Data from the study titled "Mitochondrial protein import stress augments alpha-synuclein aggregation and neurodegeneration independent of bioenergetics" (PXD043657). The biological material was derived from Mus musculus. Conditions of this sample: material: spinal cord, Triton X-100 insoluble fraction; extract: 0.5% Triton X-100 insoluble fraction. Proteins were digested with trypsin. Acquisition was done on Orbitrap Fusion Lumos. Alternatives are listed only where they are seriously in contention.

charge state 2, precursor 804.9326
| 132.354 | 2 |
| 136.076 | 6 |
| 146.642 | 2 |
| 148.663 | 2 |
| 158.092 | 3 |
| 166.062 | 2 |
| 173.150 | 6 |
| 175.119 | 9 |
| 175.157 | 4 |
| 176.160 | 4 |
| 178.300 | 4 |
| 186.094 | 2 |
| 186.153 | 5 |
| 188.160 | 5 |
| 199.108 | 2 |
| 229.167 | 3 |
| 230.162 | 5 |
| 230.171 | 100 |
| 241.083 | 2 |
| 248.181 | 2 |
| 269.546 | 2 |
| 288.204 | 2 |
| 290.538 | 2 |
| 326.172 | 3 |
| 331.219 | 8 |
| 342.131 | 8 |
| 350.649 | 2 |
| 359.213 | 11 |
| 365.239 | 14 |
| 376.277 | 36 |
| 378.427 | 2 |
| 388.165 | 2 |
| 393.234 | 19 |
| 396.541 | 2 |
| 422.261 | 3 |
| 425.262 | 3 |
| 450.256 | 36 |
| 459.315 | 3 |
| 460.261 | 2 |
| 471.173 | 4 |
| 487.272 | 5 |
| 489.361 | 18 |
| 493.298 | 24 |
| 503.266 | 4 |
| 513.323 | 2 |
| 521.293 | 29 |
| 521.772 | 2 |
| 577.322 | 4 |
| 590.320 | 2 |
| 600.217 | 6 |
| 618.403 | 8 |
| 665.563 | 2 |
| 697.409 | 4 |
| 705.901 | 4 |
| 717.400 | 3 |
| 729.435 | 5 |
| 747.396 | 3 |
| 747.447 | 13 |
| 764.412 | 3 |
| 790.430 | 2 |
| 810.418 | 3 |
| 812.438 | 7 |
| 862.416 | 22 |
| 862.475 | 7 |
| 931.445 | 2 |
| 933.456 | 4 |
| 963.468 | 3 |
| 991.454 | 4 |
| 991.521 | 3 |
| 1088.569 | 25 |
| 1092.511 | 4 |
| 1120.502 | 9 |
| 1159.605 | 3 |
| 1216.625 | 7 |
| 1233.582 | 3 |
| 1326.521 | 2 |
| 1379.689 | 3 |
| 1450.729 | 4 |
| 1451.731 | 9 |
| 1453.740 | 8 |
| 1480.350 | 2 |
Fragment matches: y1 376.277; y2 489.361; y3 618.403; y4 747.447; y5 862.475; y6 991.521; y7 1088.569; y8 1159.605; y9 1216.625; b1 393.234; b2 450.256; b3 521.293; b5 747.396; b6 862.416; b7 991.454; b8 1120.502; b9 1233.582; y4-H2O 729.435; a1 365.239; a2 422.261; a3 493.298; a7 963.468; a8 1092.511; internal PED 342.131; internal PEDE 471.173; internal PEDEE 600.217; imm Y 136.076; intact tag 230.171
Peptide call: (+229.16)-YGAPEDEELK(+229.16)
Assignment confidence: 99%
Lower-ranked matches: none
Modified residues: a TMT 6/10/11-plex tag on the N-terminus and a TMT 6/10/11-plex tag on K10; Bond coverage: 9 of 9; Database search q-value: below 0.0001; Source protein: Tubulin-specific chaperone E (Tbce, Q8CIV8); Protein's organism: Mus musculus; Measured neutral mass: 1607.851 Da